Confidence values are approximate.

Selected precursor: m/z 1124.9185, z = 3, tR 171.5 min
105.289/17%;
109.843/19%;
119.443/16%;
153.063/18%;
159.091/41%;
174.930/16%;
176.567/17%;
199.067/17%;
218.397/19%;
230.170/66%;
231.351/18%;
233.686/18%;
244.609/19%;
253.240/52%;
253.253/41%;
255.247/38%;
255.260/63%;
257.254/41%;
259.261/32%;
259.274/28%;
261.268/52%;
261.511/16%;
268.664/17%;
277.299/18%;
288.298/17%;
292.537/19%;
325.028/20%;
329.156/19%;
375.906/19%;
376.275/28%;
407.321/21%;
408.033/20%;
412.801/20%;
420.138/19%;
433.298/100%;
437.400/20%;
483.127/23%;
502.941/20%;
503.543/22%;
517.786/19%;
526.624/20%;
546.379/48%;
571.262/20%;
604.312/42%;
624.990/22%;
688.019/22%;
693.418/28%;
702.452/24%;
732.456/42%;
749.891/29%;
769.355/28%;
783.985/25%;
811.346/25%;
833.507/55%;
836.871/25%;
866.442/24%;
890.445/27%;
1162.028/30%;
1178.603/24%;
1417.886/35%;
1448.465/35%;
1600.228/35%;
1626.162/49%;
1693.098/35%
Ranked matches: {"[TMT6plex]-K[TMT6plex]DMNSGDSYIIDNGSQGLWTWIGK[TMT6plex]": "highly likely, 90%"}
Calculated monoisotopic mass: 3371.7429 Da; Explained intensity: 21%; Bond coverage: 6 of 23; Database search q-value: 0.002; Measured neutral mass: 3371.734 Da; Stretches of unproven order: K1-D2, M3-S5, G6-T20
Annotation:
y1	376.275
y2	433.298
y3	546.379
y4	732.456
b2	702.452
b5(2+)	517.786
b12-H2O(2+)	890.445
W immonium	159.091
whole tag	230.170

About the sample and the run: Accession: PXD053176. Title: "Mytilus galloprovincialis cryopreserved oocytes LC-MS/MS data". Sample species: Mytilus galloprovincialis. Sample details: material: oocytes; multiplexed conditions: seawater control, DMSO 1.5 M, ethylene glycol 1.5 M, each cryoprotectant with flash freezing or monitored slow freezing; fraction: 7. Peptides were produced with trypsin as the protease. MS used: LTQ Orbitrap Elite.